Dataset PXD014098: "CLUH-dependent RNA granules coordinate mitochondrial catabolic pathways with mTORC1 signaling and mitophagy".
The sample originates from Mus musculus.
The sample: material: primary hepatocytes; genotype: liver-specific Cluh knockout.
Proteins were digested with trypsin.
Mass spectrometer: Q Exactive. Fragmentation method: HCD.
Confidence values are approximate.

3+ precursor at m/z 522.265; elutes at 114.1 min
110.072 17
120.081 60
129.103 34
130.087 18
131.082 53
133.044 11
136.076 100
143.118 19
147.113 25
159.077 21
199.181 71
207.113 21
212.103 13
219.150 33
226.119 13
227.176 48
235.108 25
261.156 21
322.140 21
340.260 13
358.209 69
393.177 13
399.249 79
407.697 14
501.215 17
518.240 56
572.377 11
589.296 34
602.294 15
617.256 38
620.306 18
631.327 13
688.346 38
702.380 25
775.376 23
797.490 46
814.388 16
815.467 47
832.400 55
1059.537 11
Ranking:
* SAYALGGLGSGIC[+57.0215]PNK | 99%
Molecular formula: C67H109N19O22S | Theoretical neutral mass: 1563.7715 Da | Share of listed intensity explained: 57% | From protein: Carbamoyl-phosphate synthase [ammonia], mitochondrial (Cps1, Q8C196) | Organism: Mus musculus | Neutral mass: 1563.773 Da
Labelled peaks: y(1) = 147.113 | y(2) = 261.156 | y(2)²⁺ = 131.082 | y(3) = 358.209 | y(4) = 518.240 | y(5) = 631.327 | y(6) = 688.346 | y(7) = 775.376 | y(8) = 832.400 | y(11) = 1059.537 | b(2) = 159.077 | b(3) = 322.140 | b(4) = 393.177 | b(7) = 620.306 | y(1)-H2O = 129.103 | y(1)-NH3 = 130.087 | y(4)-NH3 = 501.215 | y(8)-H2O = 814.388 | y(8)-H2O²⁺ = 407.697 | b(7)-H2O = 602.294 | internal-AY-CO = 207.113 | internal-PN = 212.103 | internal-AY = 235.108 | immonium C(cam) = 133.044 | immonium Y = 136.076